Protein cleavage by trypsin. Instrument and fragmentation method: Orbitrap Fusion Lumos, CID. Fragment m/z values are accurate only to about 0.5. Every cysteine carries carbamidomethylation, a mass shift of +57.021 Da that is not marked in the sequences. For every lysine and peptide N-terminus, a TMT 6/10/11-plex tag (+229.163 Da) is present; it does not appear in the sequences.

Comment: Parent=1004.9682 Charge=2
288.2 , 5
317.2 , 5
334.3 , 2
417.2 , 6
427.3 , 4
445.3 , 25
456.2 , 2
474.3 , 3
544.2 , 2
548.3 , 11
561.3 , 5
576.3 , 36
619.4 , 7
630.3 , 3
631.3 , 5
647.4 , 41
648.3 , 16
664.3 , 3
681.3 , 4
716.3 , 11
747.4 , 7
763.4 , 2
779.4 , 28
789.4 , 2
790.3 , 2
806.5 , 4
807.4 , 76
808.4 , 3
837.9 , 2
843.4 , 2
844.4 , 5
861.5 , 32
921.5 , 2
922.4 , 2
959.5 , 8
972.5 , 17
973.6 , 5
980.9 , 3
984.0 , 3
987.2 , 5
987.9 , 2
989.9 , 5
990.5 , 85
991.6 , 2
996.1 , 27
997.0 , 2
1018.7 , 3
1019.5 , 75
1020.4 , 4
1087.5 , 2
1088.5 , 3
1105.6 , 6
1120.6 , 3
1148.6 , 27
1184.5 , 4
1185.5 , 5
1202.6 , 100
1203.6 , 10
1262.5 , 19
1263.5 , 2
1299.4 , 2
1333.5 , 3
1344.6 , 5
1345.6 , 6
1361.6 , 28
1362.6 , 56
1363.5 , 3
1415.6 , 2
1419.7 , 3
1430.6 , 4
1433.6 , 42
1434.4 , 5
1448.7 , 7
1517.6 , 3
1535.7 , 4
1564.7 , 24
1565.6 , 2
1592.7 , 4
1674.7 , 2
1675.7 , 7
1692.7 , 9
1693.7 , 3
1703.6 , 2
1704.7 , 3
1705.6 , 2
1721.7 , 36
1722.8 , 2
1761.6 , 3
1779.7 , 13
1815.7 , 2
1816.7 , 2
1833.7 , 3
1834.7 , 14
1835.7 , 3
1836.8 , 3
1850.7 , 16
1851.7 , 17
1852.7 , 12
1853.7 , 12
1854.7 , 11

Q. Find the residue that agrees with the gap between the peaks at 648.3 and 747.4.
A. Peak-to-peak difference 99.1; matches valine (V), residue mass 99.1.

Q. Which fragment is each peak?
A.
- y(2)+, 288.2
- y(4)+, 474.3
- y(5)+, 561.3
- y(6)+, 648.3
- y(7)+, 747.4
- y(8)+, 861.5
- y(9)+, 990.5
- y(10)+, 1105.6
- y(11)+, 1202.6
- y(12)+, 1362.6
- y(13)+, 1433.6
- y(14)+, 1564.7
- y(15)+, 1692.7
- b(1)+, 317.2
- b(2)+, 445.3
- b(3)+, 576.3
- b(4)+, 647.4
- b(5)+, 807.4
- b(7)+, 1019.5
- b(8)+, 1148.6
- b(9)+, 1262.5
- b(10)+, 1361.6
- b(11)+, 1448.7
- b(12)+, 1535.7
- b(13)+, 1592.7
- b(14)+, 1721.7
- b(15)+, 1834.7
- y(4)-H2O+, 456.2
- y(6)-NH3+, 631.3
- y(8)-NH3+, 844.4
- y(9)-H2O+, 972.5
- y(10)-H2O+, 1087.5
- y(10)-NH3+, 1088.5
- y(11)-H2O+, 1184.5
- y(11)-NH3+, 1185.5
- y(12)-NH3+, 1345.6
- y(15)-H2O+, 1674.7
- y(15)-NH3+, 1675.7
- b(2)-H2O+, 427.3
- b(5)-H2O+, 789.4
- b(11)-H2O+, 1430.6
- b(12)-H2O+, 1517.6
- b(14)-H2O+, 1703.6
- b(14)-NH3+, 1704.7
- a(3)+, 548.3
- a(4)+, 619.4
- a(5)+, 779.4
- a(8)+, 1120.6
- p-H2O++, 996.1
- b(5)+ isotope, 808.4
- y(9)-H2O+ isotope, 973.6
- y(9)+ isotope, 991.6
- b(7)+ isotope, 1020.4
- y(11)+ isotope, 1203.6
- b(9)+ isotope, 1263.5
- y(12)+ isotope, 1363.5
- y(13)+ isotope, 1434.4
- y(14)+ isotope, 1565.6
- y(15)+ isotope, 1693.7
- b(14)-NH3+ isotope, 1705.6
- b(14)+ isotope, 1722.8
- b(15)+ isotope, 1835.7

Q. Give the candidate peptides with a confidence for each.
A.
1. SQMACPDENVSSGELR: 0.99